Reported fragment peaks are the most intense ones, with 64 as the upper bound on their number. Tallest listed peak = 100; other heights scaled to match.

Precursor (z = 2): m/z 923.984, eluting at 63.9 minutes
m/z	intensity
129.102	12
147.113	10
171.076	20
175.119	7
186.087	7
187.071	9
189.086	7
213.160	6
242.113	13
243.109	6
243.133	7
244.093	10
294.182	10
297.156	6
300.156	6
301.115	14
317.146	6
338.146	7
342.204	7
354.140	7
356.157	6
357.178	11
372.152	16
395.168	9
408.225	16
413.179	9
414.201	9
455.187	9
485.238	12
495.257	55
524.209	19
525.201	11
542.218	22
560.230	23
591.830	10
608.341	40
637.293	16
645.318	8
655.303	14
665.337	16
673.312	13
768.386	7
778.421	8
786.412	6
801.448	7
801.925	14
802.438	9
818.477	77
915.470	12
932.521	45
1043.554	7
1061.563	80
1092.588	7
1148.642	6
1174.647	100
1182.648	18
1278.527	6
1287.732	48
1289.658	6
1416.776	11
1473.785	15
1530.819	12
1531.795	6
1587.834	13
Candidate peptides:
- STAGGGEIIENPILSNFK 99%
Calculated monoisotopic mass: 1845.9472 Da
Explained intensity: 76%
Measured neutral mass: 1845.953 Da
Peak assignments: 129.102: y1-H2O; 147.113: y1; 171.076: b2-H2O; 186.087: internal AGG; 187.071: internal GE; 189.086: b2; 242.113: b3-H2O; 243.109: internal AGGG; 243.133: internal EI; 244.093: internal EN; 294.182: y2; 300.156: internal GEI; 301.115: internal GGGE; 317.146: b4; 356.157: b5-H2O; 357.178: internal IEN; 408.225: y3; 413.179: b6-H2O; 495.257: y4; 542.218: b7-H2O; 560.230: b7; 608.341: y5; 645.318: a8; 655.303: b8-H2O; 673.312: b8; 768.386: b9-H2O; 801.448: y7-NH3; 818.477: y7; 915.470: precursor-NH3²⁺; 932.521: y8; 1043.554: y9-H2O; 1061.563: y9; 1174.647: y10; 1287.732: y11; 1416.776: y12; 1473.785: y13; 1530.819: y14; 1587.834: y15

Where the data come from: The sample was taken from Maribacter sp. MAR_2009_72. Sample details: strain: MAR_2009_72 (DSM 29384); material: cells; medium: HaHa_100V with 0.3 g/L casamino acids; treatment: galactose; dose: 2 g/L; time: harvest at OD600 0.25. Proteins were subjected to digestion with trypsin. Measured on Q Exactive HF (HCD).